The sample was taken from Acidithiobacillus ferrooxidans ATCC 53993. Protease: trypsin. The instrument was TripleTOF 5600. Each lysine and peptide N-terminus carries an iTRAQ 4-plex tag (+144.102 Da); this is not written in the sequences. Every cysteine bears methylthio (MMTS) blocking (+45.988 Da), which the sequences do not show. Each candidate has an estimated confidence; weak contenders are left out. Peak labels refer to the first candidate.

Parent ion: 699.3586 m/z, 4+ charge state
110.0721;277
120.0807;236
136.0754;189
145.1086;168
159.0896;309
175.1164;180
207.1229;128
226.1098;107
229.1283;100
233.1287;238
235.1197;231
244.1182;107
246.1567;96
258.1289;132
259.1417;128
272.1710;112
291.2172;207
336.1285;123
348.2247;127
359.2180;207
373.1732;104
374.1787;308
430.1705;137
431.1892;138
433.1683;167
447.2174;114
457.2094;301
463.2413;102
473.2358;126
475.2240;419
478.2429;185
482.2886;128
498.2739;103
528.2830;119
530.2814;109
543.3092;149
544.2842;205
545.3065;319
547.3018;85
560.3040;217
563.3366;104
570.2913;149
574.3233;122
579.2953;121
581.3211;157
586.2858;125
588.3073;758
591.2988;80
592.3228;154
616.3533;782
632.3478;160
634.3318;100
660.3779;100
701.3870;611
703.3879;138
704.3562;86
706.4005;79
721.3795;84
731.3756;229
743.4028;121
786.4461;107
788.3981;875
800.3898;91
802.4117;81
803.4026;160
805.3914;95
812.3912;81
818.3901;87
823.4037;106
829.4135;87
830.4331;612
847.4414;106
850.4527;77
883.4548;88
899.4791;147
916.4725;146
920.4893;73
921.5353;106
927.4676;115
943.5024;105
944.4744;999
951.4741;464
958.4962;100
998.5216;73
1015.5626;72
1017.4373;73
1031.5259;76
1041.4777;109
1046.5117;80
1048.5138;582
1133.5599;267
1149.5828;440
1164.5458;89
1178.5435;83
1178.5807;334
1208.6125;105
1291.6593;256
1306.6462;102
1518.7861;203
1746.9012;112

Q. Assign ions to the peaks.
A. 175.1164 -> y1+ +R | 246.1567 -> y2+ +A | 545.3065 -> y4+ +WI | 616.3533 -> y5+ +A | 731.3756 -> y6+ +D | 788.3981 -> y7+ +G | 951.4741 -> y8+ +Y | 1048.5138 -> y9+ +P | 374.1787 -> b2+ +ND | 475.2240 -> b3+ +T | 588.3073 -> b4+ +L | 701.3870 -> b5+ +L | 830.4331 -> b6+ +E | 944.4744 -> b7+ +N | 1178.5807 -> b9+ +PH | 1291.6593 -> b10+ +L | 1518.7861 -> b12+ +IN | 1746.9012 -> b14+ +ID | 229.1283 -> y2-NH3+ | 528.2830 -> y4-NH3+ | 457.2094 -> b3-H2O+ | 570.2913 -> b4-H2O+ | 207.1229 -> PH-CO internal | 235.1197 -> PH internal | 430.1705 -> GDAW internal | 433.1683 -> DPYG internal | 110.0721 -> imm(H) | 136.0754 -> imm(Y) | 159.0896 -> imm(W) | 145.1086 -> cleaved tag

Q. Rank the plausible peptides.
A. NDTLLENPHLINIDPYGDAWIAR
Assignment confidence: near certain, 99%
Runners-up: none found

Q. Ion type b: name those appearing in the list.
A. b2, b3, b4, b5, b6, b7, b9, b10, b12 and b14.